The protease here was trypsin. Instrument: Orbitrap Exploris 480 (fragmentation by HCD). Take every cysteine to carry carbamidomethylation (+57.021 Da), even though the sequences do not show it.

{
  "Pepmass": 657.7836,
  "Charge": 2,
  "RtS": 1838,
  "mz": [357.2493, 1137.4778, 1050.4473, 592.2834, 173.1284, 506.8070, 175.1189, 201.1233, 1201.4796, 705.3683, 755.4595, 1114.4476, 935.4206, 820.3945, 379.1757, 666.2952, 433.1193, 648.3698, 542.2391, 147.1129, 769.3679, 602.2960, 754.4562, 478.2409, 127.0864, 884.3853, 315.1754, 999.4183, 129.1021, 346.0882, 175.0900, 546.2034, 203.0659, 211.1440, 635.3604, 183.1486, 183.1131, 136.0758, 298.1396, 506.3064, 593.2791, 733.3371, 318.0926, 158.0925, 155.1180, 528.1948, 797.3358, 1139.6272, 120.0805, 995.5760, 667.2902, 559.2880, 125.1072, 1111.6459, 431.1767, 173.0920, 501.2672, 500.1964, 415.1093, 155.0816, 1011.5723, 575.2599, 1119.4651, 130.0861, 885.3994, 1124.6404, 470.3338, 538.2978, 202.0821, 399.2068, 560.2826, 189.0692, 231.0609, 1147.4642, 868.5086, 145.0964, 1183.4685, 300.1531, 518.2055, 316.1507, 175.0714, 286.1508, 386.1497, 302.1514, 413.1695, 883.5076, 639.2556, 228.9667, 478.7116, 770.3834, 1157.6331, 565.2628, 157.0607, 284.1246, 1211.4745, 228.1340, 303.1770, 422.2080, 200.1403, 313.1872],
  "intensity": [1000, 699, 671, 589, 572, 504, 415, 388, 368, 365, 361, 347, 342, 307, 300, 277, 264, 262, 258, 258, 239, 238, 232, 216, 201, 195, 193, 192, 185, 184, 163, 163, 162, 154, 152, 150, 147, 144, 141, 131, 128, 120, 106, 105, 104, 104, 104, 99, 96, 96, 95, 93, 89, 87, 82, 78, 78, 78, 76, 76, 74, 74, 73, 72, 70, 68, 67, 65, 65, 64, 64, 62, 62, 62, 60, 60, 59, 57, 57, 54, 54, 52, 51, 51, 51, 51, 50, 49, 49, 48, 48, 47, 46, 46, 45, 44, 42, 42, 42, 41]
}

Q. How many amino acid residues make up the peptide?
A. The peptide is 11 residues long.

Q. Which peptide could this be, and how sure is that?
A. LSDDDINYGM(ox)R
Chance of being right: 99%
Not ruled out: n/a

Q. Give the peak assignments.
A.
136.0758: immonium Y
158.0925: y1-NH3
173.1284: a2
175.1189: y1
183.1131: b2-H2O
201.1233: b2
298.1396: b3-H2O
315.1754: y3-CH4SO
316.1507: b3
318.0926: int. SDD
346.0882: int. DDD
379.1757: y3
413.1695: b4-H2O
431.1767: b4
433.1193: int. SDDD
478.2409: y4-CH4SO
518.2055: a5
528.1948: b5-H2O
542.2391: y4
546.2034: b5
592.2834: y5-CH4SO
639.2556: y5-NH3
705.3683: y6-CH4SO
769.3679: y6
820.3945: y7-CH4SO
884.3853: y7
935.4206: y8-CH4SO
999.4183: y8
1050.4473: y9-CH4SO
1114.4476: y9
1137.4778: y10-CH4SO
1183.4685: y10-H2O
1201.4796: y10